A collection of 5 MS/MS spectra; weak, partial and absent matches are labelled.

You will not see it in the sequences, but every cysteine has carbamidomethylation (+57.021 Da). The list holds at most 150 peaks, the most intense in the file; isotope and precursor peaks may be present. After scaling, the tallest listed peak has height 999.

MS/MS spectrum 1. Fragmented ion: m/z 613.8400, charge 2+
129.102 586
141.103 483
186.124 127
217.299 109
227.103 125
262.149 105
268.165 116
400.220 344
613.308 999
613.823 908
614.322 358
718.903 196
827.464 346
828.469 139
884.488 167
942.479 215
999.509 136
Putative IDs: no peptide assigned

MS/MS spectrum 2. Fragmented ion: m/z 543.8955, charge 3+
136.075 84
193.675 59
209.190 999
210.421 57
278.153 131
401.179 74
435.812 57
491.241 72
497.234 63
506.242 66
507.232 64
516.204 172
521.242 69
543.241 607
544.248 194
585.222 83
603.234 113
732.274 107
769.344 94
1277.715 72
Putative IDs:
  REN[+0.9840]DSEENDYVMK: 99%
Cleavages seen: 6 of 12
Peak identities:
- imm. Y, 136.08
- y2, 278.15
- b3, 401.18
- b4, 516.20
- b5-H2O, 585.22
- b5, 603.23
- b6, 732.27
- y6, 769.34

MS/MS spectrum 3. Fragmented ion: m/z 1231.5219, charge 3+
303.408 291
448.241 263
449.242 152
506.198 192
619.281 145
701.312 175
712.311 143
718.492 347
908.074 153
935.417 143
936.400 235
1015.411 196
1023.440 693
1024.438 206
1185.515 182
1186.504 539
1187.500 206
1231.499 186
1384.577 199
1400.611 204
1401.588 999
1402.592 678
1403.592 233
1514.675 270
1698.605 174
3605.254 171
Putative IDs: unassigned

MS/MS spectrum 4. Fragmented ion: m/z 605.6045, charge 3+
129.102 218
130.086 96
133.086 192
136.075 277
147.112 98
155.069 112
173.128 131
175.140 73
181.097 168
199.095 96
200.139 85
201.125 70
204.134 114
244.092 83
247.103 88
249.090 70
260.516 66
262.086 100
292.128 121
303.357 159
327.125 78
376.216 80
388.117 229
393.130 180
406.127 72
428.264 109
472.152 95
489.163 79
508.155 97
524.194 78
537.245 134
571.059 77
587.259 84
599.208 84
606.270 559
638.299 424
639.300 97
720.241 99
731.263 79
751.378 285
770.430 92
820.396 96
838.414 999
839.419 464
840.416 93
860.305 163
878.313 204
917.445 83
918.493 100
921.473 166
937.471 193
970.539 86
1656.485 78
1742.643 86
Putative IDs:
  EEM[+15.9949]TQNEVSITCMVK: 99%
Cleavages seen: 7 of 14
Peak identities:
- y1-H2O, 129.10
- y1-NH3, 130.09
- y1, 147.11
- SI-CO internal, 173.13
- SI internal, 201.13
- NE internal, 244.09
- M[+15.9949]T internal, 249.09
- TC internal, 262.09
- b3-H2O, 388.12
- TCM internal, 393.13
- b3, 406.13
- b4-H2O, 489.16
- y4, 537.25
- y5, 638.30
- y5 isotope, 639.30
- b6-H2O, 731.26
- y6, 751.38
- y7-H2O, 820.40
- y7, 838.41
- y7 isotope, 839.42
- y7 2nd isotope, 840.42
- b7-H2O, 860.31
- b7, 878.31
- y8, 937.47

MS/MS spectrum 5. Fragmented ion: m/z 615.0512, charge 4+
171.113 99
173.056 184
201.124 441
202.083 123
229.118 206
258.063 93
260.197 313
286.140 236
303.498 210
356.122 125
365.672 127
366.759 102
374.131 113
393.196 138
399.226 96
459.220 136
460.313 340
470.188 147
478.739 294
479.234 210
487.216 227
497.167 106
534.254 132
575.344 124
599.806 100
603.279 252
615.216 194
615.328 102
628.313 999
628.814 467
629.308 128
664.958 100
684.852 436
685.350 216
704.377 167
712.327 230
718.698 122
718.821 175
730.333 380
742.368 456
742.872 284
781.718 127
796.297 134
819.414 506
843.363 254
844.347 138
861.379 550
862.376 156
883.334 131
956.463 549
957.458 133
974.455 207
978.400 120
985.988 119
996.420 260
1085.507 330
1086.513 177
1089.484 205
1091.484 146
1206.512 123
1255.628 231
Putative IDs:
  N[+0.9840]GSNIKDMLDIGLEHDEDSLLK: 95%
  NGSN[+0.9840]IKDMLDIGLEHDEDSLLK: 5%
Cleavages seen: 16 of 21
Peak identities (first sequence):
- IG internal, 171.11
- b2, 173.06
- SL internal, 201.12
- SN internal, 202.08
- LD internal, 229.12
- y2, 260.20
- DIG internal, 286.14
- b4-H2O, 356.12
- b7++, 365.67
- b4, 374.13
- LDIG internal, 399.23
- a5, 459.22
- y4, 460.31
- b5-NH3, 470.19
- y8++, 478.74
- y8++ isotope, 479.23
- b5, 487.22
- HDED internal, 497.17
- y9-H2O++, 534.25
- y5, 575.34
- y10++, 599.81
- y11++, 628.31
- y11++ isotope, 628.81
- y11++ 2nd isotope, 629.31
- y12++, 684.85
- y12++ isotope, 685.35
- y6, 704.38
- b7-H2O, 712.33
- b7, 730.33
- y13++, 742.37
- y13++ isotope, 742.87
- y7, 819.41
- b8-H2O, 843.36
- b8-NH3, 844.35
- b8, 861.38
- b8 isotope, 862.38
- y8, 956.46
- y8 isotope, 957.46
- b9, 974.46
- y17++, 985.99
- y9, 1085.51
- y9 isotope, 1086.51
- b10, 1089.48
- y11, 1255.63

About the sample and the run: The sample was obtained from Plasmodium berghei anka. On-bead reduction (DTE), alkylation (iodoacetamide) and overnight trypsin digestion in urea/ammonium bicarbonate, C18 desalting; nanoLC (Easy nLC 1000, 25 cm C18, 90 min) on Q Exactive HF, data-dependent HCD top 20. Spectra were acquired on Q Exactive HF.